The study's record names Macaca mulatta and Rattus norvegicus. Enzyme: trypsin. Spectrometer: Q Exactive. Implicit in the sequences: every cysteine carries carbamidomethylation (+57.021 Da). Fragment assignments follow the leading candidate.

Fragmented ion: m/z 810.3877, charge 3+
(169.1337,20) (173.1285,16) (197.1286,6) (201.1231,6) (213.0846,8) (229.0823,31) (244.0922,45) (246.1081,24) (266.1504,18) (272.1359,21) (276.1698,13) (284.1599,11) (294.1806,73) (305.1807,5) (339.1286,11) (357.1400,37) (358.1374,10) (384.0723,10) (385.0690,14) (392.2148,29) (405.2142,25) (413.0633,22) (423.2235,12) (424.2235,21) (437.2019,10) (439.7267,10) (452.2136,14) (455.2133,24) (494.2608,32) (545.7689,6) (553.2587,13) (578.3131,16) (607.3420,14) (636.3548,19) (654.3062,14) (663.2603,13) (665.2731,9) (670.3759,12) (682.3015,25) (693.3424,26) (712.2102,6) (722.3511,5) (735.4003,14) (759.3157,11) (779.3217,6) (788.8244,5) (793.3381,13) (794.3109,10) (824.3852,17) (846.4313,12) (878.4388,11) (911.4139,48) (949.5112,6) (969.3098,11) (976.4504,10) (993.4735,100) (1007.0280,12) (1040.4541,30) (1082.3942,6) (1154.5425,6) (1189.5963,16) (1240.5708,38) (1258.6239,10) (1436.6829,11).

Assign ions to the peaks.
305.1807 (y3 +TGK); 392.2148 (y4 +S); 578.3131 (y6 +SV); 693.3424 (y7 +D); 824.3852 (y8 +M); 911.4139 (y9 +S); 1040.4541 (y10 +E); 1240.5708 (y12 +SL); 1436.6829 (y14 +PV); 272.1359 (b2 +RD); 636.3548 (b6); 878.4388 (b9 +GNA); 439.7267 (b9^2); 993.4735 (b10 +D); 545.7689 (b11^2 +P); 1189.5963 (b12 +V); 976.4504 (b10-17); 1258.6239 (b13-18); 246.1081 (int(STG)); 266.1504 (int(PVS-18)); 284.1599 (int(PVS)); 358.1374 (int(GNAD))

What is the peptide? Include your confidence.
RDPGPLGNADPVSLESMDSVSTGK (prob. 0.90)

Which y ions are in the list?
y3, y4, y6, y7, y8, y9, y10, y12 and y14.

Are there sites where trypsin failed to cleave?
1 skipped, after R1.

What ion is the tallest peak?
It is b10 at m/z 993.4735: the first 10 residues (RDPGPLGNAD), charge 1+.

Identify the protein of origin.
G protein regulated inducer of neurite outgrowth 1 (GPRIN1, F6Z5B6, Macaca mulatta), residues 238 to 261.